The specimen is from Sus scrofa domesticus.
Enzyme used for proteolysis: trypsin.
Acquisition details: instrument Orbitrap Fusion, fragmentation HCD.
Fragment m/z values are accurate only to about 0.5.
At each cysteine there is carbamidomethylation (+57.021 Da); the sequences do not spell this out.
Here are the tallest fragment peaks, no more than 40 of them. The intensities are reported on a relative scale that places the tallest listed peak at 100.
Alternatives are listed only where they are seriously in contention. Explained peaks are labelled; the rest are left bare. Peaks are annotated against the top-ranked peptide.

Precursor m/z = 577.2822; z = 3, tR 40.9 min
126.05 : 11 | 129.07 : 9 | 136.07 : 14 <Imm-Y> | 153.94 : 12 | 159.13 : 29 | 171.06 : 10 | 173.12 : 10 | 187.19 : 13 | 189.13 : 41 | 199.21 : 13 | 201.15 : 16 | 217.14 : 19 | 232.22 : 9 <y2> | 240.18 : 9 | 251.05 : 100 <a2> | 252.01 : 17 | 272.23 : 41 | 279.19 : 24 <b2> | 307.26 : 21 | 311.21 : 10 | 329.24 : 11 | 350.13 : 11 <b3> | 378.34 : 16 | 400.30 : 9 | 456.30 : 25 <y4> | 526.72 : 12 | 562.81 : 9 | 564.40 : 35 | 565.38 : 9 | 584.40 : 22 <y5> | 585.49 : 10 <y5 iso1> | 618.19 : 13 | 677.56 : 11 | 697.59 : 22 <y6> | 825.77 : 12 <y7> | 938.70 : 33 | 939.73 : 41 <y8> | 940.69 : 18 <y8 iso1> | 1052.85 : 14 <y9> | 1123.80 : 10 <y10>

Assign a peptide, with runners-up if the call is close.
DYAEQALNQLQSHGR - 99%

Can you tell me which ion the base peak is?
It is a2 at m/z 251.05: the first 2 residues (DY), charge 1+, minus CO.